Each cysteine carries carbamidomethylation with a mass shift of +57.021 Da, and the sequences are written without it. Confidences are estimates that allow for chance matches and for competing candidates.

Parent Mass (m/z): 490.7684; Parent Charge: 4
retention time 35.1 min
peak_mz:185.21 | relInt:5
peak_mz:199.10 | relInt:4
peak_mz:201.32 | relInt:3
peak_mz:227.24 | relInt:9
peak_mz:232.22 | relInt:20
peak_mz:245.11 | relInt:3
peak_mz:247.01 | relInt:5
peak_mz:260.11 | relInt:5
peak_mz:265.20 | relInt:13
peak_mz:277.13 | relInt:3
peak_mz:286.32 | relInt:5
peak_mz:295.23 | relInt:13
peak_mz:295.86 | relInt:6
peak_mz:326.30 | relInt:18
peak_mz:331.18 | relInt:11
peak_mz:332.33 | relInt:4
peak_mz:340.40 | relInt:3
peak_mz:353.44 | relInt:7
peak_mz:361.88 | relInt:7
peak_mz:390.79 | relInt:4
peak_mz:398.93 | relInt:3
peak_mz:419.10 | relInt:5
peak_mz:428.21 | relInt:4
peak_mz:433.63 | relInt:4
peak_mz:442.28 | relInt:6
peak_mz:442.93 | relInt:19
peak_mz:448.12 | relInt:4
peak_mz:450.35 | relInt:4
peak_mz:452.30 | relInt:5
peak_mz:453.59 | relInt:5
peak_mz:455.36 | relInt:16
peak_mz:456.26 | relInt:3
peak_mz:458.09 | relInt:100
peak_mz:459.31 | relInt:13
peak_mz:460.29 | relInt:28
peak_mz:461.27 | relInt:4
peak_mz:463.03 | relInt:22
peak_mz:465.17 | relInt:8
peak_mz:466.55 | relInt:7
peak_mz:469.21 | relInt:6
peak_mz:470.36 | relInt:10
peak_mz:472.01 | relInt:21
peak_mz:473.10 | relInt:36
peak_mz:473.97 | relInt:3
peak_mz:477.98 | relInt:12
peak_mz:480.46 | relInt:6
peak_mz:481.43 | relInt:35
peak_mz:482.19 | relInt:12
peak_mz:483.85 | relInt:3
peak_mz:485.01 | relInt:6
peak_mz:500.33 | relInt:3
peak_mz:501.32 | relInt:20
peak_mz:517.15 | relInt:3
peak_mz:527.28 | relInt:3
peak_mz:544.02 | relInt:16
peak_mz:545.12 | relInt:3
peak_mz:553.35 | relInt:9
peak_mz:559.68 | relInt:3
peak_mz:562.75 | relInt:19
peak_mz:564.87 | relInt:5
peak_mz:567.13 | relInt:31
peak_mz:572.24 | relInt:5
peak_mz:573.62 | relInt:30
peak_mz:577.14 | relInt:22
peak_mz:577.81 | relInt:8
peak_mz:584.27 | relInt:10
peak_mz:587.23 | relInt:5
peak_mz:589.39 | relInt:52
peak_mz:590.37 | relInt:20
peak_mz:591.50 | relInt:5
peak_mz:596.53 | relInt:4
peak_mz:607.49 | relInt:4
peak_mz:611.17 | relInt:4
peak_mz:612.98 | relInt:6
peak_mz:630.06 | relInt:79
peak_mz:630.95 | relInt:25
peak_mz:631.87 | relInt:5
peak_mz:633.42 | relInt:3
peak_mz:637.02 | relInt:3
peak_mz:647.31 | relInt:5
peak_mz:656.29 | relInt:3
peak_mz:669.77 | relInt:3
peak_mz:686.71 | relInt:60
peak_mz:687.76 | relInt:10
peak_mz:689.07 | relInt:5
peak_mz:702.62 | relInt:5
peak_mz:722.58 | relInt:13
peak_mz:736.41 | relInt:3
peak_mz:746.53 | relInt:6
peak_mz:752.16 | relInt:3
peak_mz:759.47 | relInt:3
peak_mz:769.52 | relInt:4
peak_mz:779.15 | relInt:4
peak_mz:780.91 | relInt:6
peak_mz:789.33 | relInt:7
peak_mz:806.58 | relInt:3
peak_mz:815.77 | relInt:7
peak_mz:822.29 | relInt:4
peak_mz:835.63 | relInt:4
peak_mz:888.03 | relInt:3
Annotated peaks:
  232.22 y2 +GR
  331.18 y3 +V
  460.29 y4 +E
  589.39 y5 +E
  295.23 y5²⁺
  573.62 b10²⁺
  630.06 b11²⁺ +L
  686.71 b12²⁺ +I
  458.09 b12³⁺
  501.32 b13³⁺ +E
  584.27 b5-H2O
  461.27 y4 M+1
  590.37 y5 M+1
Putative IDs:
1. RKGEMITLTDLIEEVGR, very high
Chemical formula: C83H146N24O28S
Precursor error: -0.7 ppm
Share of listed intensity explained: 40%
Bond coverage: 6 of 16
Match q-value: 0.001
Protein match: Arginine--tRNA ligase (argS, A0ABT5USR9)
Residues: 396-412
Organism: Eubacterium limosum
Residues whose order the peaks leave open: R1-D10, G16-R17

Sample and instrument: The sample originates from Eubacterium limosum. Sample conditions: strain: ATCC 8486; genome: CP019962.1; material: cells; treatment: gamma-butyrobetaine as growth substrate; dose: 50 mM; medium: defined anaerobic low salt medium. Cleavage enzyme: trypsin. Note that the instrument was Orbitrap Fusion. Expect fragment mass errors of up to 0.5 m/z.